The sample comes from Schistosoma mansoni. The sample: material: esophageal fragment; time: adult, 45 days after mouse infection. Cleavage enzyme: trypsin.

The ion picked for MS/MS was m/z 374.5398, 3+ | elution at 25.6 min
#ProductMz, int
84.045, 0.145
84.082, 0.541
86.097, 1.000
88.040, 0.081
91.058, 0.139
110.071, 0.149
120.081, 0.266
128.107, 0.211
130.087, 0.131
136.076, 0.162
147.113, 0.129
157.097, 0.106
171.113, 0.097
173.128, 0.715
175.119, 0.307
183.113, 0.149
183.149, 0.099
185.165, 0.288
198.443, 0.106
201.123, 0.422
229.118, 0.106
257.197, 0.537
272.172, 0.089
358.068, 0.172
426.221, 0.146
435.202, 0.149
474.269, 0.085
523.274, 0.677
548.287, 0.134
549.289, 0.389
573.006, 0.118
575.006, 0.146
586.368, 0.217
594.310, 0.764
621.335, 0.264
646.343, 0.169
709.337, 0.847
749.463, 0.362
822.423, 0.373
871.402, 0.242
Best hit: VTVIDAPGH(+57.02)R [more likely than not]
Observed mass: 1120.598 Da
Interpreted peaks: L/I immonium (86.10), D immonium (88.04), H immonium (110.07), a2 (173.13), y1 (175.12), b2-H2O (183.11), b2 (201.12), int ID (229.12), y3 (426.22), y4 (523.27), y5 (594.31), y6 (709.34), y7 (822.42)